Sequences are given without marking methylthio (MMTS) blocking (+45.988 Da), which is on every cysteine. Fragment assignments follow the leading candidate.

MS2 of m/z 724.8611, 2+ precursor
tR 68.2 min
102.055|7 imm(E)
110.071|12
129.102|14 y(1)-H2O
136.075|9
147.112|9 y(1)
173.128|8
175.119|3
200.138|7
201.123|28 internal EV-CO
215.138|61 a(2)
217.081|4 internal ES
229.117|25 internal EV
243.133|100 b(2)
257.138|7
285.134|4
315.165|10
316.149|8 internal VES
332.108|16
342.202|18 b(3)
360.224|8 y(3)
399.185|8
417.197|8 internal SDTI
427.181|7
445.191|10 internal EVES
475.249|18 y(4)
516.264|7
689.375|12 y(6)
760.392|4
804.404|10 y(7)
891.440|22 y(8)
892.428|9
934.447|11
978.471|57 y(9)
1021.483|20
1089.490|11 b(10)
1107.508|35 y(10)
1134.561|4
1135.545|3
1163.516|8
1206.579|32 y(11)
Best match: LEVESSDTIDNVK (almost certain, 99%)
Modified residues: none
Bond coverage: 9 of 12
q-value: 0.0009
Precursor neutral mass: 1447.708 Da

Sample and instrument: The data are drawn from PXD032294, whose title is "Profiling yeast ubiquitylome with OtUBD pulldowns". Taxonomy: Saccharomyces cerevisiae. Recorded for this sample: material: whole cell lysate, affinity pulldown eluate; medium: YPD; time: mid-exponential phase. The proteins underwent trypsin digestion. The instrument in this experiment was Q Exactive.